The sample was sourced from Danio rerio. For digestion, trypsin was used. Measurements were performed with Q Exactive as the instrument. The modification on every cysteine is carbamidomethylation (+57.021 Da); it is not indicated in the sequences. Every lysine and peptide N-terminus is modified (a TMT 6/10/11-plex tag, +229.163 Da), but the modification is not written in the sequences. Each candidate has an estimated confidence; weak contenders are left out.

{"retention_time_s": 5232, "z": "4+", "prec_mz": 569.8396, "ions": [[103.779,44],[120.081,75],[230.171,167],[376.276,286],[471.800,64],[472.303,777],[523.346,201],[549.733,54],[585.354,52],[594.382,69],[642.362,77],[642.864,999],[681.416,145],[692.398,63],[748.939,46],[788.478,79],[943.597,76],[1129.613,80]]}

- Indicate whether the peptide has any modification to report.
  No modifications to list.

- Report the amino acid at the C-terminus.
  Lysine, i.e. K.

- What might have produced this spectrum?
  1. LKGADPEDVIVSAFK (prob. 99%)

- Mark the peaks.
  y(1) +K (376.276), y(2) +F (523.346), y(3) +A (594.382), y(4) +S (681.416), b(5) (943.597), b(5)++ (472.303), b(7)++ +PE (585.354), b(8)++ +D (642.864), b(9)++ +V (692.398), b(10)++ +I (748.939), imm F (120.081), cleaved tag (230.171)

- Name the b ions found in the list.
  b5, b7, b8, b9 and b10.

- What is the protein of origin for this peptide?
  Myosin regulatory light chain 2, skeletal muscle isoform A (mylpfa, O93409), residues 92 to 106 (other genes whose proteins hold it: 1).